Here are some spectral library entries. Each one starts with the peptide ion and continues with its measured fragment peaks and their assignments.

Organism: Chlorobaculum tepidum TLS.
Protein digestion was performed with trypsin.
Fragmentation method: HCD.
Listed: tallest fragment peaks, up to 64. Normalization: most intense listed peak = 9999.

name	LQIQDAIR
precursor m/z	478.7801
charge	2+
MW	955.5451
ProductMz	INTENSITY	annotation
183.113	373
187.144	1209
196.144	230
197.129	793
199.071	200
201.123	536
208.097	765
214.155	553	a2
215.139	416
216.098	189
217.082	474
219.116	4272
225.123	1620	b2-NH3
242.114	226
242.150	3872	b2
247.111	735
270.145	458
271.177	255	y2-NH3
276.171	390
282.181	175
288.156	197
288.203	381	y2
294.182	2856
310.177	578
315.130	290	int QDA
334.143	270
353.182	170
357.177	268	int IQD
359.241	2431	y3
364.150	209
397.209	209
399.188	423
405.214	503
410.216	705
413.233	1126	y7-H2O++
417.198	275
419.240	279
423.224	342
428.215	406	int IQDA
446.742	712
457.241	234	y4-NH3
468.209	220
474.267	1870	y4
507.253	995
508.246	367
510.256	1683
526.251	412
584.316	299	y5-H2O
585.300	812	y5-NH3
599.304	290
602.326	3967	y5
606.322	197
623.340	613
692.361	181
698.384	244	y6-NH3
710.372	3215
715.410	9999	y6
720.356	229
801.415	241
809.438	481
819.425	1533
825.456	185	y7-H2O
826.442	2250	y7-NH3
843.468	926	y7
END
Confidence: near certain

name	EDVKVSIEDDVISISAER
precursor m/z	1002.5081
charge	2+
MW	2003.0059
ProductMz	INTENSITY	annotation
183.149	1009
216.744	906
228.171	2491	int VK
229.731	1017
245.077	2846	b2
281.089	860
327.239	942	int VKV
344.143	1084	b3
361.154	916
439.456	960
462.231	1090	y4
468.427	865
472.236	1001	b4
472.276	2217
482.633	845
507.599	1006
553.300	1998	b5-H2O
571.308	1546	b5
662.345	1485	y6
671.559	1068
705.825	989
830.941	1166	y15++
874.501	3069	y8
875.225	1074
989.523	2027	y9
1104.551	1778	y10
1233.598	4624	y11
1343.177	1114
1346.678	2082	y12
1433.711	9267	y13
1434.712	9999	y13 13C
1506.717	1168
1532.776	4433	y14
1609.260	1077
1752.887	1210
END
Confidence: near certain

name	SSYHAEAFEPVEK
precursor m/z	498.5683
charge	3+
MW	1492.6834
ProductMz	INTENSITY	annotation
184.108	1052
185.165	831
195.076	2297
197.128	3165	int PV
201.123	1320	int VE-CO
209.103	1172	int HA
212.103	1197
214.155	1121
223.155	2280
229.118	1079	int VE
234.144	1083
236.642	2362	y4++
240.098	1246
240.134	2177
251.150	2811
253.093	801
258.145	5251	y2-H2O
259.075	2375
260.196	1055
276.155	4303	y2
277.119	1319	int FE
301.130	2405	int YH
326.171	2697	int EPV
332.160	837
338.146	915	int HAE
344.182	852
375.225	1417	y3
400.256	1332
406.262	982
440.213	932
447.196	814	b8++
457.243	805
462.269	1362
472.277	9999	y4
475.194	1128	b4
481.313	1071
489.244	1780
490.254	856
536.309	825
544.321	2103
546.231	1514	b5
577.294	1722
578.786	1281	y10++
583.309	2526	y5-H2O
601.322	1018	y5
647.327	903
658.362	1517
659.288	910
659.352	2183
675.273	3144	b6
676.366	867
719.425	844
720.393	3027
728.299	1066	b7-H2O
737.358	2830
746.311	5414	b7
773.390	1130
774.381	1492
818.328	914
819.424	1148	y7
848.351	867
893.379	1799	b8
948.461	851	y8
1019.504	1658	y9
END
Confidence: near certain

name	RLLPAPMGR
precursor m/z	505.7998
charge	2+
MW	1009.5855
ProductMz	INTENSITY	annotation
183.149	1338
185.128	1139
185.165	1888
186.123	6296
197.129	1057
199.180	861
211.144	2427
213.087	1076
213.123	2092
213.160	1176
214.118	2577
215.113	1069	y2-NH3
215.139	819
225.171	3167
232.140	1762	y2
233.164	2915
240.134	2261
241.092	853
246.180	1078
253.166	1610	b2-NH3
258.144	3339
259.108	818
261.157	829
286.122	1023	int PMG
299.062	2896
301.060	3267
310.213	1112
317.222	1453
336.155	832
338.182	3176
346.974	1672
361.027	839
371.229	1932
383.276	915	b3
417.036	1619
418.995	1216
442.242	867
443.207	1105	y4-NH3
453.814	837
456.318	2929
460.233	1190	y4
473.229	858
474.256	1292
497.287	9999	parent-NH3++
551.367	5069	b5
554.365	869
555.387	1263
602.360	848
620.347	1225
628.324	5984	y6
673.294	1387
683.481	826
741.407	3304	y7
779.460	1692	b7
796.565	2184
808.489	1129	a8
836.482	1628	b8
854.490	3822	y8
874.433	839
885.374	5275
922.450	895
951.544	2254
998.461	955
1002.179	847
END
Confidence: near certain